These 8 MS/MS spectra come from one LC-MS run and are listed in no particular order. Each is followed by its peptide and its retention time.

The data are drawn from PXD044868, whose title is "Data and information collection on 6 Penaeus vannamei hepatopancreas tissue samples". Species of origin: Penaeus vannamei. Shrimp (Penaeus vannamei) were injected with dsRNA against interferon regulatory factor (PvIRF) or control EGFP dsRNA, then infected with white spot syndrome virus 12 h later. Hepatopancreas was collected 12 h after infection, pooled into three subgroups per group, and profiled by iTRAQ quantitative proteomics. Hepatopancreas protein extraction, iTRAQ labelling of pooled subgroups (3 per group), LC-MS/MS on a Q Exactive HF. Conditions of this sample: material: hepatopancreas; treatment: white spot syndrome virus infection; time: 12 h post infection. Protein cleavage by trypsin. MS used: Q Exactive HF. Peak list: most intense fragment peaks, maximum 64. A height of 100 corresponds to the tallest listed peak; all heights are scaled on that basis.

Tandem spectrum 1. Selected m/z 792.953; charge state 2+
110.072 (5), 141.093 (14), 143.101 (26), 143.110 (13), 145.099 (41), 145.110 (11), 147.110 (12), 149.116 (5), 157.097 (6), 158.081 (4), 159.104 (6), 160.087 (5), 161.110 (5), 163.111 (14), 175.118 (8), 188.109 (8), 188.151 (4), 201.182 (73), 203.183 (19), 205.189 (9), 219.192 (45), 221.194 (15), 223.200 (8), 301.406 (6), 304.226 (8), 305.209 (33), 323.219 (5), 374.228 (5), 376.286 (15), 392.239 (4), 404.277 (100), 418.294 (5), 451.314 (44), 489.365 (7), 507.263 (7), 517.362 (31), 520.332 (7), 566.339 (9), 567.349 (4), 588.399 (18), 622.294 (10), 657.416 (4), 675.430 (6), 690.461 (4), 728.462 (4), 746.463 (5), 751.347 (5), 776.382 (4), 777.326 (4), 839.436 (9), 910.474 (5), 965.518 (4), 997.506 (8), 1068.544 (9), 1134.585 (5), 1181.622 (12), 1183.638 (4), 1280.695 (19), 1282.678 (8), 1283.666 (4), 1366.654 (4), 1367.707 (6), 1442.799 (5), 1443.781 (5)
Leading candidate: [+304.2054]-VIASAGSEDK[+304.2054] - 0.99
Peak labels:
110.072 5 unassigned
141.093 14 unassigned
143.101 26 unassigned
143.110 13 unassigned
145.099 41 unassigned
145.110 11 unassigned
147.110 12 unassigned
149.116 5 unassigned
157.097 6 unassigned
158.081 4 unassigned
159.104 6 unassigned
160.087 5 unassigned
161.110 5 unassigned
163.111 14 unassigned
175.118 8 unassigned
188.109 8 unassigned
188.151 4 unassigned
201.182 73 unassigned
203.183 19 unassigned
205.189 9 unassigned
219.192 45 unassigned
221.194 15 unassigned
223.200 8 unassigned
301.406 6 unassigned
304.226 8 unassigned
305.209 33 cleaved tag
323.219 5 unassigned
374.228 5 unassigned
376.286 15 a1
392.239 4 unassigned
404.277 100 b1
418.294 5 unassigned
451.314 44 y1
489.365 7 a2
507.263 7 unassigned
517.362 31 b2
520.332 7 unassigned
566.339 9 y2
567.349 4 unassigned
588.399 18 b3
622.294 10 unassigned
657.416 4 b4-H2O
675.430 6 b4
690.461 4 unassigned
728.462 4 b5-H2O
746.463 5 b5
751.347 5 unassigned
776.382 4 unassigned
777.326 4 unassigned
839.436 9 y5
910.474 5 y6
965.518 4 unassigned
997.506 8 y7
1068.544 9 y8
1134.585 5 b9
1181.622 12 y9
1183.638 4 unassigned
1280.695 19 unassigned
1282.678 8 unassigned
1283.666 4 unassigned
1366.654 4 unassigned
1367.707 6 unassigned
1442.799 5 unassigned
1443.781 5 unassigned
Recorded at 27.6 min

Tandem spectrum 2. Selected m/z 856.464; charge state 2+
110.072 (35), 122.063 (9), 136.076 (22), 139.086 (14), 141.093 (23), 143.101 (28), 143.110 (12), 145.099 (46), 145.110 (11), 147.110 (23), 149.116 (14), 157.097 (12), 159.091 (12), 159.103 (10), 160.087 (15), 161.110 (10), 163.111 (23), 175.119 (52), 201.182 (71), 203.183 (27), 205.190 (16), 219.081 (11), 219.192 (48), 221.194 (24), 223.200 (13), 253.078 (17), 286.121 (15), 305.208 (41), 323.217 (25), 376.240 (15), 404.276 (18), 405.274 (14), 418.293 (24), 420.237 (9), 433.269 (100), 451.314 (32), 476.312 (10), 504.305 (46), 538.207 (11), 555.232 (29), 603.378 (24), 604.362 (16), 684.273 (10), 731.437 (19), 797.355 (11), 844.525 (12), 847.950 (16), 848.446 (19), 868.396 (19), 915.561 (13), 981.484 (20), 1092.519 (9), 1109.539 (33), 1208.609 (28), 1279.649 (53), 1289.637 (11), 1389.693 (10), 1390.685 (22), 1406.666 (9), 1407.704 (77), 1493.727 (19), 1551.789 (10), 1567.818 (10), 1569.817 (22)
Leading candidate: [+304.2054]-QAVQLALEC[+57.0215]GYR - 0.90
Peak labels:
110.072 35 unassigned
122.063 9 unassigned
136.076 22 imm Y
139.086 14 unassigned
141.093 23 unassigned
143.101 28 unassigned
143.110 12 unassigned
145.099 46 unassigned
145.110 11 unassigned
147.110 23 unassigned
149.116 14 unassigned
157.097 12 unassigned
159.091 12 unassigned
159.103 10 unassigned
160.087 15 unassigned
161.110 10 unassigned
163.111 23 unassigned
175.119 52 y1
201.182 71 unassigned
203.183 27 unassigned
205.190 16 unassigned
219.081 11 unassigned
219.192 48 unassigned
221.194 24 unassigned
223.200 13 unassigned
253.078 17 unassigned
286.121 15 unassigned
305.208 41 unassigned
323.217 25 unassigned
376.240 15 unassigned
404.276 18 unassigned
405.274 14 a1
418.293 24 unassigned
420.237 9 unassigned
433.269 100 b1
451.314 32 unassigned
476.312 10 a2
504.305 46 b2
538.207 11 y4-NH3
555.232 29 y4
603.378 24 b3
604.362 16 unassigned
684.273 10 y5
731.437 19 b4
797.355 11 y6
844.525 12 b5
847.950 16 precursor-NH3^2
848.446 19 precursor-NH3^2 13C
868.396 19 y7
915.561 13 b6
981.484 20 y8
1092.519 9 y9-NH3
1109.539 33 y9
1208.609 28 y10
1279.649 53 y11
1289.637 11 unassigned
1389.693 10 unassigned
1390.685 22 unassigned
1406.666 9 unassigned
1407.704 77 unassigned
1493.727 19 unassigned
1551.789 10 unassigned
1567.818 10 unassigned
1569.817 22 unassigned
Recorded at 42.0 min

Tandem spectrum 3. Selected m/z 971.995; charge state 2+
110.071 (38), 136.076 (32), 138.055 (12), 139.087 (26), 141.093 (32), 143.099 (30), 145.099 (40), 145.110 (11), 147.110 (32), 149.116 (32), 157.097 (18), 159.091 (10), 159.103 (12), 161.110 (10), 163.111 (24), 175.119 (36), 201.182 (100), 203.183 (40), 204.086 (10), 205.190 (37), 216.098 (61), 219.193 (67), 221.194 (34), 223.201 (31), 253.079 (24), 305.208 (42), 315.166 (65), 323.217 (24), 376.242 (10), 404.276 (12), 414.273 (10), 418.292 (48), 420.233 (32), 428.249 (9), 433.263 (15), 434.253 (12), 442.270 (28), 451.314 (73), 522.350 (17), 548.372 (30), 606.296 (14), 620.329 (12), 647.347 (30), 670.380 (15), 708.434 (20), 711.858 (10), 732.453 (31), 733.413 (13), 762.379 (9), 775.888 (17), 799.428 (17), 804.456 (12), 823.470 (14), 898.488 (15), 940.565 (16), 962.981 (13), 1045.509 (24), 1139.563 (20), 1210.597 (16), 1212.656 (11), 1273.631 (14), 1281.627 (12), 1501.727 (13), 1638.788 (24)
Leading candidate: [+304.2054]-HLDEVPWDLSQSGR - 0.99
Peak labels:
110.071 38 imm H
136.076 32 unassigned
138.055 12 unassigned
139.087 26 unassigned
141.093 32 unassigned
143.099 30 unassigned
145.099 40 unassigned
145.110 11 unassigned
147.110 32 unassigned
149.116 32 unassigned
157.097 18 unassigned
159.091 10 imm W
159.103 12 unassigned
161.110 10 unassigned
163.111 24 unassigned
175.119 36 y1
201.182 100 unassigned
203.183 40 unassigned
204.086 10 unassigned
205.190 37 unassigned
216.098 61 unassigned
219.193 67 unassigned
221.194 34 unassigned
223.201 31 unassigned
253.079 24 unassigned
305.208 42 unassigned
315.166 65 unassigned
323.217 24 unassigned
376.242 10 unassigned
404.276 12 unassigned
414.273 10 a1
418.292 48 unassigned
420.233 32 unassigned
428.249 9 unassigned
433.263 15 unassigned
434.253 12 unassigned
442.270 28 b1
451.314 73 unassigned
522.350 17 unassigned
548.372 30 unassigned
606.296 14 unassigned
620.329 12 unassigned
647.347 30 y6
670.380 15 b3
708.434 20 unassigned
711.858 10 unassigned
732.453 31 unassigned
733.413 13 unassigned
762.379 9 y7
775.888 17 unassigned
799.428 17 b4
804.456 12 unassigned
823.470 14 unassigned
898.488 15 b5
940.565 16 unassigned
962.981 13 precursor-H2O^2
1045.509 24 y9
1139.563 20 unassigned
1210.597 16 unassigned
1212.656 11 unassigned
1273.631 14 y11
1281.627 12 unassigned
1501.727 13 y13
1638.788 24 unassigned
Recorded at 41.6 min

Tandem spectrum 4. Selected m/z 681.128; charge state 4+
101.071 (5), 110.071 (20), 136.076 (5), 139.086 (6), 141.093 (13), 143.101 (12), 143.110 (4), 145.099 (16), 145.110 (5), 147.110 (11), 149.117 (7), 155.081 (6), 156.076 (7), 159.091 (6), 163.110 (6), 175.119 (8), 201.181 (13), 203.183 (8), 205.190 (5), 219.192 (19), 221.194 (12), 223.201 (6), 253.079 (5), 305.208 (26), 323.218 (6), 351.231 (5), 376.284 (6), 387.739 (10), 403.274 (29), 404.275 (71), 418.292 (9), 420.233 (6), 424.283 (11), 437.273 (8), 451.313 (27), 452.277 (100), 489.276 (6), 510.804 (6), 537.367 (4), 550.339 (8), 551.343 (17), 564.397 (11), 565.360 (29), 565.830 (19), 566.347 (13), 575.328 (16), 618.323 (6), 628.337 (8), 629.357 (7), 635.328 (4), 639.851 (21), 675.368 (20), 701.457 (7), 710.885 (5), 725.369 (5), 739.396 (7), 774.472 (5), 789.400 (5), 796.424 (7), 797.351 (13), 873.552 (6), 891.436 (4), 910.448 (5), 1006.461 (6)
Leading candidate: [+304.2054]-RAIEVFEEAAGNPGFQHLK[+304.2054] - 0.99
Peak labels:
101.071 5 imm Q
110.071 20 imm H
136.076 5 unassigned
139.086 6 unassigned
141.093 13 unassigned
143.101 12 unassigned
143.110 4 unassigned
145.099 16 unassigned
145.110 5 unassigned
147.110 11 unassigned
149.117 7 unassigned
155.081 6 unassigned
156.076 7 unassigned
159.091 6 unassigned
163.110 6 unassigned
175.119 8 unassigned
201.181 13 unassigned
203.183 8 unassigned
205.190 5 unassigned
219.192 19 unassigned
221.194 12 unassigned
223.201 6 unassigned
253.079 5 unassigned
305.208 26 cleaved tag
323.218 6 b3^2
351.231 5 y3^2
376.284 6 unassigned
387.739 10 b4^2
403.274 29 unassigned
404.275 71 unassigned
418.292 9 unassigned
420.233 6 unassigned
424.283 11 unassigned
437.273 8 b5^2
451.313 27 y1
452.277 100 unassigned
489.276 6 unassigned
510.804 6 b6^2
537.367 4 unassigned
550.339 8 unassigned
551.343 17 unassigned
564.397 11 y2
565.360 29 unassigned
565.830 19 y7^2
566.347 13 unassigned
575.328 16 b7^2
618.323 6 unassigned
628.337 8 unassigned
629.357 7 unassigned
635.328 4 unassigned
639.851 21 b8^2
675.368 20 b9^2
701.457 7 y3
710.885 5 b10^2
725.369 5 unassigned
739.396 7 b11^2
774.472 5 b4
789.400 5 unassigned
796.424 7 b12^2
797.351 13 unassigned
873.552 6 unassigned
891.436 4 unassigned
910.448 5 unassigned
1006.461 6 unassigned
Recorded at 46.9 min

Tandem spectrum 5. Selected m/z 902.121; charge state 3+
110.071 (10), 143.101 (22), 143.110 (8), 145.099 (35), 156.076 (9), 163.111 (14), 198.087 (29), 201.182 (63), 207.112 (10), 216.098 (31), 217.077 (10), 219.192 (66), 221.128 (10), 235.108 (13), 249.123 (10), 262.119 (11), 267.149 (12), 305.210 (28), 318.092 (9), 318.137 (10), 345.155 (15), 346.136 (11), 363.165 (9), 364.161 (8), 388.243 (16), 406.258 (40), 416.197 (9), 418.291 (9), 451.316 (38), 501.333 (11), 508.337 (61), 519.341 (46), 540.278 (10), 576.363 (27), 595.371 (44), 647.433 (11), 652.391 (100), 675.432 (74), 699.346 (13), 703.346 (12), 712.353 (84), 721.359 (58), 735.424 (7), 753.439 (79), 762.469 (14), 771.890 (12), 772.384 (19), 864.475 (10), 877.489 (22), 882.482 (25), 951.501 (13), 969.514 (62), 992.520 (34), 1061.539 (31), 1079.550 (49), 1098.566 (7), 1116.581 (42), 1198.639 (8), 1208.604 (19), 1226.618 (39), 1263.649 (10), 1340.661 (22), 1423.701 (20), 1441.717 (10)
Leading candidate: [+304.2054]-TIGVSDDSFNTFFSETGSGK[+304.2054] - 0.99
Peak labels:
110.071 10 unassigned
143.101 22 unassigned
143.110 8 unassigned
145.099 35 unassigned
156.076 9 unassigned
163.111 14 unassigned
198.087 29 int(NT-H2O)
201.182 63 unassigned
207.112 10 int(SF-CO)
216.098 31 int(NT)
217.077 10 unassigned
219.192 66 unassigned
221.128 10 int(TF-CO)
235.108 13 int(SF)
249.123 10 int(TF)
262.119 11 int(FN)
267.149 12 unassigned
305.210 28 cleaved tag
318.092 9 int(SDD)
318.137 10 unassigned
345.155 15 int(FNT-H2O)
346.136 11 unassigned
363.165 9 int(FNT)
364.161 8 unassigned
388.243 16 unassigned
406.258 40 b1
416.197 9 unassigned
418.291 9 unassigned
451.316 38 y1
501.333 11 b2-H2O
508.337 61 y2
519.341 46 b2
540.278 10 unassigned
576.363 27 b3
595.371 44 y3
647.433 11 a4
652.391 100 y4
675.432 74 b4
699.346 13 unassigned
703.346 12 unassigned
712.353 84 unassigned
721.359 58 unassigned
735.424 7 y5-H2O
753.439 79 y5
762.469 14 b5
771.890 12 unassigned
772.384 19 unassigned
864.475 10 y6-H2O
877.489 22 b6
882.482 25 y6
951.501 13 y7-H2O
969.514 62 y7
992.520 34 b7
1061.539 31 b8-H2O
1079.550 49 b8
1098.566 7 y8-H2O
1116.581 42 y8
1198.639 8 unassigned
1208.604 19 b9-H2O
1226.618 39 b9
1263.649 10 y9
1340.661 22 b10
1423.701 20 b11-H2O
1441.717 10 b11
Recorded at 50.5 min

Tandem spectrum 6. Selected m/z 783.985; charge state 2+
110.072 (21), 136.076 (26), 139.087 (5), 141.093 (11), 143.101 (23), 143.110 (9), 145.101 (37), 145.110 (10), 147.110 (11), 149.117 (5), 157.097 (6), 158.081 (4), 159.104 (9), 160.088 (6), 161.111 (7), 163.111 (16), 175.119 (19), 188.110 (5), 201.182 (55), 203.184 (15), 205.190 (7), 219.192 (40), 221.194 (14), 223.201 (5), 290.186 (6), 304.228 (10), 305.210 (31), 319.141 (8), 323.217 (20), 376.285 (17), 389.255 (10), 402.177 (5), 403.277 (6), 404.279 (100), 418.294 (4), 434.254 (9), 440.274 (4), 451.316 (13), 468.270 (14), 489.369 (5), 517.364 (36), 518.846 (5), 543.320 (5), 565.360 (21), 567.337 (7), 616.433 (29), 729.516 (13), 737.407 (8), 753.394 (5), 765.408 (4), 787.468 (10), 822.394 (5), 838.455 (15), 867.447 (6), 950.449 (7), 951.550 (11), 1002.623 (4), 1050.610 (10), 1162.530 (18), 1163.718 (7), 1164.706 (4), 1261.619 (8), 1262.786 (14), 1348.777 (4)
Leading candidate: [+304.2054]-VIVITGDNK[+304.2054] - 0.99
Peak labels:
110.072 21 unassigned
136.076 26 unassigned
139.087 5 unassigned
141.093 11 unassigned
143.101 23 unassigned
143.110 9 unassigned
145.101 37 unassigned
145.110 10 unassigned
147.110 11 unassigned
149.117 5 unassigned
157.097 6 unassigned
158.081 4 unassigned
159.104 9 unassigned
160.088 6 unassigned
161.111 7 unassigned
163.111 16 unassigned
175.119 19 unassigned
188.110 5 unassigned
201.182 55 unassigned
203.184 15 unassigned
205.190 7 unassigned
219.192 40 unassigned
221.194 14 unassigned
223.201 5 unassigned
290.186 6 unassigned
304.228 10 unassigned
305.210 31 cleaved tag
319.141 8 unassigned
323.217 20 unassigned
376.285 17 a1
389.255 10 unassigned
402.177 5 unassigned
403.277 6 unassigned
404.279 100 b1
418.294 4 unassigned
434.254 9 unassigned
440.274 4 unassigned
451.316 13 y1
468.270 14 unassigned
489.369 5 a2
517.364 36 b2
518.846 5 unassigned
543.320 5 unassigned
565.360 21 y2
567.337 7 unassigned
616.433 29 b3
729.516 13 b4
737.407 8 y4
753.394 5 unassigned
765.408 4 unassigned
787.468 10 unassigned
822.394 5 unassigned
838.455 15 y5
867.447 6 unassigned
950.449 7 unassigned
951.550 11 unassigned
1002.623 4 unassigned
1050.610 10 y7
1162.530 18 unassigned
1163.718 7 unassigned
1164.706 4 unassigned
1261.619 8 unassigned
1262.786 14 unassigned
1348.777 4 unassigned
Recorded at 36.1 min

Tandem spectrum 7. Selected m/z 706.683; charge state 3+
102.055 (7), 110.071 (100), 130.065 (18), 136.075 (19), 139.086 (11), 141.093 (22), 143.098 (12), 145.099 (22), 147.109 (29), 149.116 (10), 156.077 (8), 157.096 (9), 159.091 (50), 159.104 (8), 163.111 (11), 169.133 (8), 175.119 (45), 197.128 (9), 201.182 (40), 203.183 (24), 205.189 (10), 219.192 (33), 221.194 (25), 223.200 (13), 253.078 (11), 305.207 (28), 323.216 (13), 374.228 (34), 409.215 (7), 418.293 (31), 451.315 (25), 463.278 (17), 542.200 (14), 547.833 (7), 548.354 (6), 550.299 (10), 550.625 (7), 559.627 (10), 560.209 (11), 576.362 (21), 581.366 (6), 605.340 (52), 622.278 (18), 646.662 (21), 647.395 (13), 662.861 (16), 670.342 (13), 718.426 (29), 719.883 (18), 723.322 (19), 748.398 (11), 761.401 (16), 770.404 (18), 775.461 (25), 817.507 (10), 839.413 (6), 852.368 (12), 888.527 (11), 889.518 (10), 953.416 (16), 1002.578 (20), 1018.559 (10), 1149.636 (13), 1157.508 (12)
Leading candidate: [+304.2054]-SAIAAGWGFTETGSTSDR - 0.99
Peak labels:
102.055 7 imm E
110.071 100 unassigned
130.065 18 unassigned
136.075 19 unassigned
139.086 11 unassigned
141.093 22 unassigned
143.098 12 unassigned
145.099 22 unassigned
147.109 29 unassigned
149.116 10 unassigned
156.077 8 unassigned
157.096 9 unassigned
159.091 50 imm W
159.104 8 unassigned
163.111 11 unassigned
169.133 8 unassigned
175.119 45 y1
197.128 9 unassigned
201.182 40 unassigned
203.183 24 unassigned
205.189 10 unassigned
219.192 33 unassigned
221.194 25 unassigned
223.200 13 unassigned
253.078 11 unassigned
305.207 28 unassigned
323.216 13 unassigned
374.228 34 unassigned
409.215 7 unassigned
418.293 31 unassigned
451.315 25 unassigned
463.278 17 b2
542.200 14 unassigned
547.833 7 unassigned
548.354 6 unassigned
550.299 10 unassigned
550.625 7 unassigned
559.627 10 unassigned
560.209 11 unassigned
576.362 21 b3
581.366 6 unassigned
605.340 52 unassigned
622.278 18 y6
646.662 21 unassigned
647.395 13 b4
662.861 16 unassigned
670.342 13 unassigned
718.426 29 b5
719.883 18 unassigned
723.322 19 y7
748.398 11 unassigned
761.401 16 unassigned
770.404 18 unassigned
775.461 25 b6
817.507 10 unassigned
839.413 6 unassigned
852.368 12 y8
888.527 11 unassigned
889.518 10 unassigned
953.416 16 y9
1002.578 20 unassigned
1018.559 10 b8
1149.636 13 unassigned
1157.508 12 y11
Likely co-fragmented peptide: [+304.2054]-LK[+304.2054]EDDDNTHFNAVIPVFSR/4 at m/z 707.13, with 409.215 is y3 | 605.340 is y5 | 888.527 is y8 | 1149.636 is y10
Recorded at 44.5 min

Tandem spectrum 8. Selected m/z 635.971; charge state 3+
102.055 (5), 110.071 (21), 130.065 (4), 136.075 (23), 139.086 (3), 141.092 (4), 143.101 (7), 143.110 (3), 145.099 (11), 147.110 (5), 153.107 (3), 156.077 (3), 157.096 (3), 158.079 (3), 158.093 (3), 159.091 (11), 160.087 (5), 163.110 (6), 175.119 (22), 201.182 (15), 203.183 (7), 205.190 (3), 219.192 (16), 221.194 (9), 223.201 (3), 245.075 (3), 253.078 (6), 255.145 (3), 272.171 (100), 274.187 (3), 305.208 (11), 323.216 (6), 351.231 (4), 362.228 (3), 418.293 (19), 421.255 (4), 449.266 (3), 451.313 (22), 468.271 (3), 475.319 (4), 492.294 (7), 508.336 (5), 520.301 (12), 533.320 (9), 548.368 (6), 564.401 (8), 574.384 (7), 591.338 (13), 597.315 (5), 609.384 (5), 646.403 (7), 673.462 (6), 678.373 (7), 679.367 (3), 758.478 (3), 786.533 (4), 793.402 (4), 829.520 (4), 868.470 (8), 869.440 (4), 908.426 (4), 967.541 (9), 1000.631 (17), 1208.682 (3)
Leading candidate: [+304.2054]-GSAAYDEDDWAFVR - 0.99
Peak labels:
102.055 5 imm E
110.071 21 unassigned
130.065 4 unassigned
136.075 23 imm Y
139.086 3 unassigned
141.092 4 unassigned
143.101 7 unassigned
143.110 3 unassigned
145.099 11 unassigned
147.110 5 unassigned
153.107 3 unassigned
156.077 3 unassigned
157.096 3 unassigned
158.079 3 unassigned
158.093 3 y1-NH3
159.091 11 imm W
160.087 5 unassigned
163.110 6 unassigned
175.119 22 y1
201.182 15 unassigned
203.183 7 unassigned
205.190 3 unassigned
219.192 16 unassigned
221.194 9 unassigned
223.201 3 unassigned
245.075 3 unassigned
253.078 6 unassigned
255.145 3 unassigned
272.171 100 unassigned
274.187 3 y2
305.208 11 unassigned
323.216 6 unassigned
351.231 4 unassigned
362.228 3 b1
418.293 19 unassigned
421.255 4 y3
449.266 3 b2
451.313 22 unassigned
468.271 3 unassigned
475.319 4 unassigned
492.294 7 y4
508.336 5 unassigned
520.301 12 b3
533.320 9 unassigned
548.368 6 unassigned
564.401 8 unassigned
574.384 7 unassigned
591.338 13 b4
597.315 5 unassigned
609.384 5 unassigned
646.403 7 unassigned
673.462 6 unassigned
678.373 7 y5
679.367 3 unassigned
758.478 3 unassigned
786.533 4 unassigned
793.402 4 y6
829.520 4 unassigned
868.470 8 unassigned
869.440 4 b6
908.426 4 y7
967.541 9 unassigned
1000.631 17 unassigned
1208.682 3 unassigned
Recorded at 45.3 min